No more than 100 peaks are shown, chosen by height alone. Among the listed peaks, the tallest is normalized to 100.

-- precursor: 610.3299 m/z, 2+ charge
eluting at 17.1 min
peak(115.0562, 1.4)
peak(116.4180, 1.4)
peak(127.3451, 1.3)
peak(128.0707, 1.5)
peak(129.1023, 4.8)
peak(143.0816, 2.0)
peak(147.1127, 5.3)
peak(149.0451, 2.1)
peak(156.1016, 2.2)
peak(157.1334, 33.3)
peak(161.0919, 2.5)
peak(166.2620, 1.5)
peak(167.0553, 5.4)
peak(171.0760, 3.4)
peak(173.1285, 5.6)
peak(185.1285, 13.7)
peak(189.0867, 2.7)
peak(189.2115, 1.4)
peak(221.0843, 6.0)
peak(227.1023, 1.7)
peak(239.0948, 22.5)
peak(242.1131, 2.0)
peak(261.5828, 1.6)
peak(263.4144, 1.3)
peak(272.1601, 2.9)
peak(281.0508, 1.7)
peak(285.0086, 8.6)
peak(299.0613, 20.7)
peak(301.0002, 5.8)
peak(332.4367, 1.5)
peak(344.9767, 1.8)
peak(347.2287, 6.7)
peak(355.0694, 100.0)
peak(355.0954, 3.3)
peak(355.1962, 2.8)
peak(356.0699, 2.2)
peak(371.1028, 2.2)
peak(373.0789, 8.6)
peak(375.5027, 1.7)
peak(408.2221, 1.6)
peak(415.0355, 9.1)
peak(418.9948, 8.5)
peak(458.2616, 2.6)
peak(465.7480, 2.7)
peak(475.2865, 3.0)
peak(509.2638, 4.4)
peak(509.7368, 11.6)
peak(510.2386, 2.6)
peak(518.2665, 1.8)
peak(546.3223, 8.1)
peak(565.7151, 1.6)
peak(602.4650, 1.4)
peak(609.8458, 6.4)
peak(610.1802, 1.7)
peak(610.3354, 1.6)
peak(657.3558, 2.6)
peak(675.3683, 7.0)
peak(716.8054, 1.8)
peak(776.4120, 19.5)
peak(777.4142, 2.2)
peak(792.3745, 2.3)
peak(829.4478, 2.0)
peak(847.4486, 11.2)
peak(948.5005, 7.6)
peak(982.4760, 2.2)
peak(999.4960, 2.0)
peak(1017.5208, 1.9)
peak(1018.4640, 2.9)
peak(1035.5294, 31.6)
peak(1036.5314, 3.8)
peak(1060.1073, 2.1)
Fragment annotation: 147.1127 = y1 +K | 347.2287 = y2 +K(lac) | 475.2865 = y3 +Q | 546.3223 = y4 +A | 675.3683 = y5 +E | 776.4120 = y6 +T | 847.4486 = y7 +A | 948.5005 = y8 +T | 1035.5294 = y9 +S | 518.2665 = y9++ | 185.1285 = b2 +AI | 272.1601 = b3 +S | 129.1023 = y1-H2O | 458.2616 = y3-NH3 | 657.3558 = y5-H2O | 829.4478 = y7-H2O | 465.7480 = y8-H2O++ | 1017.5208 = y9-H2O | 509.2638 = y9-H2O++ | 355.1962 = b4-H2O | 157.1334 = a2 | 777.4142 = y6 13C | 1036.5314 = y9 13C
Proposed peptide: AISTATEAQK(lac)K [90%]
Calculated monoisotopic mass: 1218.6456 Da
Precursor mass error: -0.3 ppm
Intensity explained: 39%
Protein match: Multifunctional fusion protein (LOC113205495, A0A9C6XS91)
Position in protein: 107-117
Neutral mass: 1218.645 Da
Order taken from the database: A1-I2

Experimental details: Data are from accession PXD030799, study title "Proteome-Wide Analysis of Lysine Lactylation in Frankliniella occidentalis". The sample was taken from Frankliniella sp. BIOUG14947-G11. Sample conditions: material: whole insect; extract: anti-lactyllysine immunoaffinity enrichment. Protein digestion was performed with trypsin. MS/MS on Q Exactive HF, fragmentation by HCD.